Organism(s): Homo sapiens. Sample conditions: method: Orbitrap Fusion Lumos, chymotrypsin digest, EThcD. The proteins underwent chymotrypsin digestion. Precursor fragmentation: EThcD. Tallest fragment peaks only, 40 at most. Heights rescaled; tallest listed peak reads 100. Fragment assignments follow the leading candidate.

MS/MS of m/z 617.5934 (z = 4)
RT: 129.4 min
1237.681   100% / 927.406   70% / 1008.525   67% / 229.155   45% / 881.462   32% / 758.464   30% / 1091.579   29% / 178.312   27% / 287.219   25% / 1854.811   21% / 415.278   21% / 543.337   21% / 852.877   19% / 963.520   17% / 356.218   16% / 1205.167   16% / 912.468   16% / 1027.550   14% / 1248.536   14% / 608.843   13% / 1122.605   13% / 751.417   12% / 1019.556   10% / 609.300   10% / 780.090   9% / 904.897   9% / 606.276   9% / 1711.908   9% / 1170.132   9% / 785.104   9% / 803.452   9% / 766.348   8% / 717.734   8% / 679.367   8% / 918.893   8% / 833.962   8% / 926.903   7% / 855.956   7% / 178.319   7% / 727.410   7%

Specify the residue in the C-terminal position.
That is leucine or isoleucine (L/I).

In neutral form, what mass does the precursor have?
Neutral mass = 4 × (m/z − 1.00728) = 2466.344 Da.

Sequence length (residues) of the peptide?
Peptide length = 21 residues.

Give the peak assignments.
c(2)+: 287.219
c(3)+: 415.278
c(4)+: 543.337
c(18)+++: 717.734
c(12)++: 727.410
c(19)+++: 751.417
c(6)+: 758.464
z(20)+++: 780.090
c(20)+++: 785.104
z(15)++: 855.956
z(17)++: 963.520
c(17)++: 1019.556
z(18)++: 1027.550
z(19)++: 1091.579
z(15)+H+: 1711.908

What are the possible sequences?
IRQQKSDPIQEIRDLAEITTL (99%)

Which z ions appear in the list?
z15, z17, z18, z19 and z20.

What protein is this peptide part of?
Endoplasmic reticulum resident protein 44 (ERP44, Q9BS26), residues 136 to 156.

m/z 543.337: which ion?
Peak at m/z 543.337, assigned c(4)+: the first 4 residues (IRQQ), charge 1+.